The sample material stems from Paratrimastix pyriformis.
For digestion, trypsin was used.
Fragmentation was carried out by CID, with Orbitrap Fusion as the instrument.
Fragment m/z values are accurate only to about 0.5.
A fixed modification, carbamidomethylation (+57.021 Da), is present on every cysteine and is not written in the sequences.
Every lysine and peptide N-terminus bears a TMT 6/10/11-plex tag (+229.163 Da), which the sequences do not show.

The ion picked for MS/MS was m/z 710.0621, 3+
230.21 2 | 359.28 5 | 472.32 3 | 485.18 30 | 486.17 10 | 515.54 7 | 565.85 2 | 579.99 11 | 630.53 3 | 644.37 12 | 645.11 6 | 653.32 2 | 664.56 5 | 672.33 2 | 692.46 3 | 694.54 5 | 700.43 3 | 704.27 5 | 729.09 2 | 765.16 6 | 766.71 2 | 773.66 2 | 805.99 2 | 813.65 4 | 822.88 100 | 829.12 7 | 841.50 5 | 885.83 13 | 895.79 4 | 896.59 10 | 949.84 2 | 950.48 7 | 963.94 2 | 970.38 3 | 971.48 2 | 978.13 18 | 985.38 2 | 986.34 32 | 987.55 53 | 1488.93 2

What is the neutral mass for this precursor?
That works out to 2127.164 Da: (m/z − 1.00728) × 3.

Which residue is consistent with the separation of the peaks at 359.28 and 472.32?
gap=113.04; residue=leucine or isoleucine (L/I); residue mass=113.08

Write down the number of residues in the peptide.
Peptide length = 13 residues.

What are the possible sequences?
EISLKEEQLDFYR
Match probability: 0.99

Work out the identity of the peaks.
485.18 -> y3+ | 841.50 -> y6+ | 970.38 -> y7+ | 729.09 -> y9++ | 829.12 -> y11++ | 885.83 -> y12++ | 359.28 -> b1+ | 472.32 -> b2+ | 515.54 -> b5++ | 579.99 -> b6++ | 765.16 -> b9++ | 822.88 -> b10++ | 813.65 -> b10-H2O++ | 644.37 -> b7++ or a4+ | 704.27 -> precursor-H2O+++ | 486.17 -> y3+ isotope | 971.48 -> y7+ isotope

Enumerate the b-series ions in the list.
b1, b2, b5, b6, b9 and b10.